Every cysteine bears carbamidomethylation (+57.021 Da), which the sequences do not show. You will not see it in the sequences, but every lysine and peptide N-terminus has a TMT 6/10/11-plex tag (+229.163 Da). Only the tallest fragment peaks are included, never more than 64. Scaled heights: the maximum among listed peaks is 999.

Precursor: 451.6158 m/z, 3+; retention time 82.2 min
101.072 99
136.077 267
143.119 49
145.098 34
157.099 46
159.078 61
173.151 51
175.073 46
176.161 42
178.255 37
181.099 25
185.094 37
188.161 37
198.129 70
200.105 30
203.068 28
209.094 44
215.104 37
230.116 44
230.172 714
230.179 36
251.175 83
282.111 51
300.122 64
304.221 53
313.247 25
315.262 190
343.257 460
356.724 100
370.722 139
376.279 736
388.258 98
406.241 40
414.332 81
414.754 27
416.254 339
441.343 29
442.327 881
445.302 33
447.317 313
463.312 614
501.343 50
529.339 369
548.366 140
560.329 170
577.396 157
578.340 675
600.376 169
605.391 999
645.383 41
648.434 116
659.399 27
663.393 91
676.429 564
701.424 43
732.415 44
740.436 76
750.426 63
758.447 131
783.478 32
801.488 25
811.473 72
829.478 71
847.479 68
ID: IVYAVDSK (0.99)
Chemical formula: C57[13C]8H107N11[15N]2O17
Monoisotopic mass: 1351.8117 Da
Explained intensity: 65%
Backbone bonds with an ion: 7 of 7
Organism: Desulfitobacterium hafniense
Order not fixed by the main ion series: none
Interpreted peaks: b(3) 605.391, b(2) 442.327, y(1) 376.279, cleaved tag 230.172, y(3) 578.340, y(2) 463.312, b(4) 676.429, b(1) 343.257, immonium Y 136.077, a(1) 315.262, y(3)-H2O 560.329, a(3) 577.396, a(4) 648.434, a(2) 414.332, int DS-CO 175.073, int VD 215.104, y(2)-H2O 445.302, int DS 203.068, y(4)-H2O 659.399

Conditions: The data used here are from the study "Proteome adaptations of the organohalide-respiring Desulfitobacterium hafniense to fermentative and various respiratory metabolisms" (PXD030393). In terms of species, the sample is from Desulfitobacterium hafniense DCB-2. Sample details: strain: DCB-2; material: cells; extract: OFF-Gel peptide fraction; fraction: 06. The digestion used trypsin. Precursors were fragmented using HCD; instrument: Orbitrap Fusion Lumos.